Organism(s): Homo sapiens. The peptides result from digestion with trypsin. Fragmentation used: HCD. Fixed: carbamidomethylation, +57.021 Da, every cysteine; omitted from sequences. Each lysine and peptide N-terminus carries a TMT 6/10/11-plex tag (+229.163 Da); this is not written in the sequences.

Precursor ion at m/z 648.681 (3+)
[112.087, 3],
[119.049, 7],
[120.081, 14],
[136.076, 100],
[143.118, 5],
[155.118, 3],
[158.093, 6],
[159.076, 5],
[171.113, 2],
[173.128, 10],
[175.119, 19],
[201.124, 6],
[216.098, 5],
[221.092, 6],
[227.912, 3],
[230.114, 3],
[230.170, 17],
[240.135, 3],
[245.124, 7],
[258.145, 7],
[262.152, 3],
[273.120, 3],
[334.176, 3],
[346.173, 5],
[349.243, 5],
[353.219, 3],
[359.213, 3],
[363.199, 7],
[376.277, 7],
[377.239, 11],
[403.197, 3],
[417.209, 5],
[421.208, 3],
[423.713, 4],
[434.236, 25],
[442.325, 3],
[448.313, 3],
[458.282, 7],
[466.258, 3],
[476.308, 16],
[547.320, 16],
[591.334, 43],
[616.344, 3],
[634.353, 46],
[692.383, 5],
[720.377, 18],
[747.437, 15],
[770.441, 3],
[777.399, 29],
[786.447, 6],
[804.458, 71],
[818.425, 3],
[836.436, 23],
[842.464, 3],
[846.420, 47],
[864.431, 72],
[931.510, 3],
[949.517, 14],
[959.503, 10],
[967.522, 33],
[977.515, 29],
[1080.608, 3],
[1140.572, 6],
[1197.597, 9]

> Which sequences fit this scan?
FVDEGSLYGLSIATSR
Chance of being right: 0.99

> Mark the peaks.
- 175.119: y1
- 262.152: y2
- 363.199: y3
- 434.236: y4
- 547.320: y5
- 634.353: y6
- 747.437: y7
- 804.458: y8
- 967.522: y9
- 1080.608: y10
- 377.239: b1
- 476.308: b2
- 591.334: b3
- 720.377: b4
- 777.399: b5
- 864.431: b6
- 977.515: b7
- 1140.572: b8
- 1197.597: b9
- 158.093: y1-NH3
- 245.124: y2-NH3
- 346.173: y3-NH3
- 417.209: y4-NH3
- 616.344: y6-H2O
- 786.447: y8-H2O
- 949.517: y9-H2O
- 846.420: b6-H2O
- 959.503: b7-H2O
- 349.243: a1
- 448.313: a2
- 692.383: a4
- 836.436: a6
- 143.118: int(GL-CO)
- 171.113: int(GL)
- 173.128: int(SL-CO)
- 201.124: int(SL)
- 221.092: int(YG)
- 240.135: int(GSL-H2O)
- 258.145: int(GSL)
- 334.176: int(LYG)
- 421.208: int(GSLY)
- 112.087: immonium R-NH3
- 120.081: immonium F
- 136.076: immonium Y
- 230.170: cleaved tag

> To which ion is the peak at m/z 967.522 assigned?
The annotation at m/z 967.522 is y9, which stands for the last 9 residues (YGLSIATSR), charge 1+.

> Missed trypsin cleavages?
There are none.